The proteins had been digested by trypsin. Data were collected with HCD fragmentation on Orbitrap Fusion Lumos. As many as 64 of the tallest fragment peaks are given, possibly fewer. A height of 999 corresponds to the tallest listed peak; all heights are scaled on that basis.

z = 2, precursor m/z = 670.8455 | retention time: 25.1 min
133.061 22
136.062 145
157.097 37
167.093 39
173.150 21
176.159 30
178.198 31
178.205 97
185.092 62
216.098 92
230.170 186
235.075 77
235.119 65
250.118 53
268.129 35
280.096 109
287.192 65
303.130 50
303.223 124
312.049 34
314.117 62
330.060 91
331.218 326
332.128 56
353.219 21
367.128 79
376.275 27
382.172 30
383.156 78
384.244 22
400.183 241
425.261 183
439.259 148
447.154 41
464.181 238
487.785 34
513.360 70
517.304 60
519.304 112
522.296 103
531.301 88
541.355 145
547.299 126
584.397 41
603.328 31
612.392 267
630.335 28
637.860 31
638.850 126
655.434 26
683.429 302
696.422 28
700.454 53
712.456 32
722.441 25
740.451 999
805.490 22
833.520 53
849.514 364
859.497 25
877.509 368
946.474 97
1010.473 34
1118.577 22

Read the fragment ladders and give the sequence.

Charge 2+ and m/z 670.8455 put the neutral mass of the precursor at 1339.676 Da.

y ions read from the C-terminal end; the starting point is water plus a proton (19.018):
y1 133.061: +114.043 = N
y2 280.096: +147.035 = M(+15.99)
y3 367.128: +87.032 = S
y4 464.181: +97.053 = P
y? 1010.473: +546.292 = an unassigned stretch
Subtract the last y ion from the whole peptide (MH+): 330.21 = T with the terminal +229.16

b ladder (N-terminus first), start = proton (1.007):
b1 331.218: +330.211 = T with the terminal +229.16
b3 541.355: +210.137 = maybe L/I + P; order not shown
b4 612.392: +71.037 = A
b5 683.429: +71.037 = A
b6 740.451: +57.022 = G
b7 877.509: +137.058 = H

Reading, N- to C-terminus: (tmt)-T{210.137}AAGHPSM(ox)N (unresolved stretches are given as masses).

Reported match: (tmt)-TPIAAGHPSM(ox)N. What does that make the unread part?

The gap of 210.137 is PI, calculated 210.137.
Calculated mass 1339.676 Da; observed 1339.676 Da.

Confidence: very high
Peak annotations:
133.061,y1
157.097,int. PS-CO
185.092,int. PS
216.098,y2-CH4SO
230.170,whole tag
235.075,int. SM(ox)
235.119,int. HP
280.096,y2
303.130,y3-CH4SO
303.223,a1
314.117,int. PSM(ox)-H2O
331.218,b1
332.128,int. PSM(ox)
353.219,int. PIAA
367.128,y3
400.183,y4-CH4SO
439.259,b7^2
447.154,y4-NH3
464.181,y4
487.785,b8^2
513.360,a3
522.296,b9-H2O^2
531.301,b9^2
541.355,b3
547.299,int. PIAAGH
584.397,a4
612.392,b4
638.850,parent-CH4SO^2
655.434,a5
683.429,b5
712.456,a6
722.441,b6-H2O
740.451,b6
849.514,a7
859.497,b7-H2O
877.509,b7
946.474,y10-CH4SO
1010.473,y10